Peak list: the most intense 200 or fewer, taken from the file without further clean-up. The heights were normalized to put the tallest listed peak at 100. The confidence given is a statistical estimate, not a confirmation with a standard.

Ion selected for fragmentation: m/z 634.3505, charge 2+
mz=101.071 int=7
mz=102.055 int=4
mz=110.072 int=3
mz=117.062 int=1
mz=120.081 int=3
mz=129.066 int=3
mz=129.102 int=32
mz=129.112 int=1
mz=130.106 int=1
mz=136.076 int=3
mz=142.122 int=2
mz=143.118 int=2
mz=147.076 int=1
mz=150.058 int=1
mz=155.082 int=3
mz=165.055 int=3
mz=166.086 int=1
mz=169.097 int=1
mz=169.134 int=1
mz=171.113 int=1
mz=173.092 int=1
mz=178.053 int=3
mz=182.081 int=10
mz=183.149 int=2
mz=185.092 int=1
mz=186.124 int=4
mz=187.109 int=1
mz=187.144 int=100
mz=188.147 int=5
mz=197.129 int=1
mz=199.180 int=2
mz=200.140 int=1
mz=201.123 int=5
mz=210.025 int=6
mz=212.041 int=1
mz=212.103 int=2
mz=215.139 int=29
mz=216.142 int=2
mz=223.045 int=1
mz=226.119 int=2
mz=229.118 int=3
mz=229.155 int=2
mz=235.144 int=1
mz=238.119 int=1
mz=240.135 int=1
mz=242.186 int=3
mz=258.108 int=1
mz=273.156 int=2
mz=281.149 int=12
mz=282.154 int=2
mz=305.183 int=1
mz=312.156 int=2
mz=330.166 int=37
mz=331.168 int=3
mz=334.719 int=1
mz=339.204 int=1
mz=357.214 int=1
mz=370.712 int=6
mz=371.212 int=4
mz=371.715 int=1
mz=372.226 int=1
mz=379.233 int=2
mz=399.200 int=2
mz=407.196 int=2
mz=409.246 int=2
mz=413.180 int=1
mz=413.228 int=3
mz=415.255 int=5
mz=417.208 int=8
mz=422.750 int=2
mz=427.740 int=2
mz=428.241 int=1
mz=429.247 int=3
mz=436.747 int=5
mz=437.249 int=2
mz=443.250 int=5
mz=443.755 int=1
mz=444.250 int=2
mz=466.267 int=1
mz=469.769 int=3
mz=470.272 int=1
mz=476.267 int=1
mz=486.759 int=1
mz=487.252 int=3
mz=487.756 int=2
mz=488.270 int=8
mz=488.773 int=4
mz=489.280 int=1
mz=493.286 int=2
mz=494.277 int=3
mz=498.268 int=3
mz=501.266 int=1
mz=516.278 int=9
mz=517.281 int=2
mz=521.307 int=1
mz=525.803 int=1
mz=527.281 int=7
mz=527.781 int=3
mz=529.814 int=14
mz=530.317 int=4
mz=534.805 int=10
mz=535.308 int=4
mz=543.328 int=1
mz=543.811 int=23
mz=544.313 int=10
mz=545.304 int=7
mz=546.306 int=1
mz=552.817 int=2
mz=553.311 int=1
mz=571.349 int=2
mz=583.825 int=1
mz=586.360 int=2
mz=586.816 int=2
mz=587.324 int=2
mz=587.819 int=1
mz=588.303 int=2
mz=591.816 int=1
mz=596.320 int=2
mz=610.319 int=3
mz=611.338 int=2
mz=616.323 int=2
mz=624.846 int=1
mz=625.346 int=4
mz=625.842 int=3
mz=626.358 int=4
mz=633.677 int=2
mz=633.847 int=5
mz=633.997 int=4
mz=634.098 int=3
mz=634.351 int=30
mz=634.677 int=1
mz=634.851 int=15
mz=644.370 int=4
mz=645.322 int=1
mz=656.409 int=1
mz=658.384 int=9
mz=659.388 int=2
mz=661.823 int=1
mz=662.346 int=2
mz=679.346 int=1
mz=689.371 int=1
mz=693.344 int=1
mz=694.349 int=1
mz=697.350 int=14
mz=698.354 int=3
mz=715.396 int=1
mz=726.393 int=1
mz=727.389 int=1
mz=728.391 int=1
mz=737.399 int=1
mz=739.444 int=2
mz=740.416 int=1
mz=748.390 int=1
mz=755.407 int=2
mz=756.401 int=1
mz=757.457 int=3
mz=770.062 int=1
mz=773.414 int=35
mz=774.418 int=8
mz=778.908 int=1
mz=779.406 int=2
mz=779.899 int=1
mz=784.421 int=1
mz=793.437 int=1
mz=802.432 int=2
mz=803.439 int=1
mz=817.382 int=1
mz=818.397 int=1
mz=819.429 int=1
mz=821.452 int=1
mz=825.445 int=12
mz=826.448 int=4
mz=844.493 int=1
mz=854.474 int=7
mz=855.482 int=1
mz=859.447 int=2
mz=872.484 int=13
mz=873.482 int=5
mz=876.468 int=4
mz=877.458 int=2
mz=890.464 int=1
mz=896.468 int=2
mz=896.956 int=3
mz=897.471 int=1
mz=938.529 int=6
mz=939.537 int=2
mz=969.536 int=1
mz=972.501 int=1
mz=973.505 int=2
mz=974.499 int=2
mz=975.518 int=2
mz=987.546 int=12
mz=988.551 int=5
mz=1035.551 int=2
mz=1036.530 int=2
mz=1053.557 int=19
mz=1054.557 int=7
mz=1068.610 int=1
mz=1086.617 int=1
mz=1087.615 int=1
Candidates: {"TIDLKSGSGKVY": "99%"}
Molecular formula: C56H94N14O19
Calculated monoisotopic mass: 1266.6820 Da
Error: +3.5 ppm
Bond coverage: 11 of 11
Protein: Peroxisomal multifunctional enzyme type 2 (HSD17B4, P51659)
Position in protein: 665-676
Precursor neutral mass: 1266.686 Da
Order taken from the database: none
Ions assigned:
| m/z | ion |
|---|---|
| 187.144 | a2 |
| 330.166 | b3 |
| 634.351 | precursor^2 |
| 215.139 | b2 |
| 543.811 | b11^2 |
| 1053.557 | y10 |
| 634.851 | precursor^2 isotope |
| 697.350 | y7 |
| 281.149 | y2 |
| 987.546 | b10 |
| 825.445 | y8 |
| 534.805 | b11-H2O^2 |
| 544.313 | b11^2 isotope |
| 182.081 | y1 |
| 1054.557 | y10 isotope |
| 527.281 | y10^2 |
| 938.529 | y9 |
| 443.250 | b4 |
| 988.551 | b10 isotope |
| 415.255 | a4 |
| 188.147 | a2 isotope |
| 201.123 | internal ID-CO |
| 186.124 | internal GK |
| 535.308 | b11-H2O^2 isotope |
| 826.448 | y8 isotope |
| 625.346 | precursor-H2O^2 |
| 610.319 | y6 |
| 331.168 | b3 isotope |
| 136.076 | imm Y |
| 469.769 | y9^2 |
| 242.186 | internal LK |
| 698.354 | y7 isotope |
| 229.118 | internal ID |
| 625.842 | precursor-H2O^2 isotope |
| 494.277 | b10^2 |
| 413.228 | y8^2 |
| 527.781 | y10^2 isotope |
| 859.447 | b9 |
| 802.432 | b8 |
| 444.250 | b4 isotope |
| 312.156 | b3-H2O |
| 1036.530 | y10-NH3 |
| 216.142 | b2 isotope |
| 1035.551 | y10-H2O |
| 939.537 | y9 isotope |
| 282.154 | y2 isotope |
| 409.246 | y3 |
| 273.156 | internal KSG |
| 571.349 | b5 |
| 466.267 | y4 |
| 357.214 | internal DLK |
| 679.346 | y7-H2O |
| 470.272 | y9^2 isotope |
| 1086.617 | b11 |
| 197.129 | b2-H2O |
| 372.226 | internal SGKV |
| 715.396 | b7 |
| 583.825 | y11^2 |
| 969.536 | b10-H2O |
| 1068.610 | b11-H2O |
| 784.421 | b8-H2O |
| 803.439 | b8 isotope |
| 1087.615 | b11 isotope |

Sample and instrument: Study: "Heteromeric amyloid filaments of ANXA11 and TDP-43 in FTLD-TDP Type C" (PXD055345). Sampled organism(s): Homo sapiens. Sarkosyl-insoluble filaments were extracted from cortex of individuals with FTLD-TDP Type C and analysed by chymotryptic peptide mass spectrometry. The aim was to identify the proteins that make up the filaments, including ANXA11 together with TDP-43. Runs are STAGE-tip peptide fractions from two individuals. Sarkosyl-insoluble filaments, HFIP disassembly, urea, reduction/alkylation, chymotrypsin digestion, STAGE-tip fractionation (5-60% MeCN), nanoLC C18, Q Exactive Plus, DDA top15. Recorded for this sample: material: prefrontal cortex, sarkosyl-insoluble filament extract; clinical group: FTLD-TDP type C; extract: sarkosyl-insoluble, chymotrypsin digest; fraction: 2. The digesting enzyme was chymotrypsin. Run on Q Exactive Plus, fragmented with HCD.